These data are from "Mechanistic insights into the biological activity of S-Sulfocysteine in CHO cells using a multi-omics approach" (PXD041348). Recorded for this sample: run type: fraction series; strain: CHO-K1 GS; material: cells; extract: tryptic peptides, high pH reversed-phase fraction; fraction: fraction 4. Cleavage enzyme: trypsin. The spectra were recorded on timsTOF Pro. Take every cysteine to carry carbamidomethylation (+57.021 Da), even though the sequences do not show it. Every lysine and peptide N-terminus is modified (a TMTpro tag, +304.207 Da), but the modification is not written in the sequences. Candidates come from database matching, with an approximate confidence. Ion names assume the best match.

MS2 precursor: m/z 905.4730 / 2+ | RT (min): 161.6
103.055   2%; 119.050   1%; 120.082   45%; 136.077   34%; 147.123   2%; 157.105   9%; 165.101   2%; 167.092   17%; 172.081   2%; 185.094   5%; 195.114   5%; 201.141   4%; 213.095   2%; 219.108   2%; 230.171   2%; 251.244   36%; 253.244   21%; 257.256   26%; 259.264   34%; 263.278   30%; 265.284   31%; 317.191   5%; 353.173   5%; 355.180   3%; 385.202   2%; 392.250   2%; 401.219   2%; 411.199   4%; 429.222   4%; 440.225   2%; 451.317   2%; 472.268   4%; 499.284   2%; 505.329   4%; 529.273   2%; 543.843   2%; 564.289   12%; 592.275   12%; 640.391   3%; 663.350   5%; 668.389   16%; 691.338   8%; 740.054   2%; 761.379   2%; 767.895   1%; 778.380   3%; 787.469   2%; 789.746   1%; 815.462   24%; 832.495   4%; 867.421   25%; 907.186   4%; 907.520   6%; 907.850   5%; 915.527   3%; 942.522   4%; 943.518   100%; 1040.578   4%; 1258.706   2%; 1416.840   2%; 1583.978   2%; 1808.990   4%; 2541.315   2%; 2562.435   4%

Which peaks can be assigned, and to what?
867.421 (y8), 392.250 (b1), 505.329 (b2), 668.389 (b3), 815.462 (b4), 943.518 (b5), 1040.578 (b6), 640.391 (a3), 787.469 (a4), 915.527 (a5), 195.114 (PP internal), 592.275 (PPSFY internal), 691.338 (PPSFYV internal), 120.082 (imm F), 136.077 (imm Y)

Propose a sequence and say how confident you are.
SIYFQPPSFYVSA (99%)

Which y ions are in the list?
y8.

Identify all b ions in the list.
b1, b2, b3, b4, b5 and b6.

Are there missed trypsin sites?
Zero missed sites.

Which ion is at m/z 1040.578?
Ion: b6. m/z: 1040.578. Corresponds to the first 6 residues (SIYFQP), charge 1+.